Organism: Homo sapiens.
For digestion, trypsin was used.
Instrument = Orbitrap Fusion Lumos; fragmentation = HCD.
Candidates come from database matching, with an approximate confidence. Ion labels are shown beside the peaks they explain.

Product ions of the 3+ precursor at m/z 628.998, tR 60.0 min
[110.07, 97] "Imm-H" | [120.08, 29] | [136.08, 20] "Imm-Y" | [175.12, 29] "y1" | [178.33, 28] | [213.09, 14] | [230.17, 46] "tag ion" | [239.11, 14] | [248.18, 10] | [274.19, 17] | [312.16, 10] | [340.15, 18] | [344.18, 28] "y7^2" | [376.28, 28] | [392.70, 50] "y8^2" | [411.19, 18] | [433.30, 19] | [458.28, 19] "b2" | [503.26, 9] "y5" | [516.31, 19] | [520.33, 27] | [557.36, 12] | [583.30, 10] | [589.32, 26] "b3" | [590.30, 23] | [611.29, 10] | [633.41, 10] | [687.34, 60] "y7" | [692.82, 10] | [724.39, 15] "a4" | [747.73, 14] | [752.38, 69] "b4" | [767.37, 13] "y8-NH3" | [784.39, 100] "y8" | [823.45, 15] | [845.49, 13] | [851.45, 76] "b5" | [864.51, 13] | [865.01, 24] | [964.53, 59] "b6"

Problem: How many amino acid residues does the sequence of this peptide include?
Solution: 15 residues.

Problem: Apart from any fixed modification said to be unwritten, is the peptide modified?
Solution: Yes. What should be reported: a TMT 6/10/11-plex tag on the N-terminus.

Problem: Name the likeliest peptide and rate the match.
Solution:
1. (+229.16)-LDMYVLHPPSAGAER (0.99)

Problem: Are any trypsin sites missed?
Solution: Missed sites: 0.

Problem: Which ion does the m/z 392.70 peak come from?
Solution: m/z 392.70 is labelled y8^2, which refers to the last 8 residues (PPSAGAER), charge 2+.

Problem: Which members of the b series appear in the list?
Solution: b2, b3, b4, b5 and b6.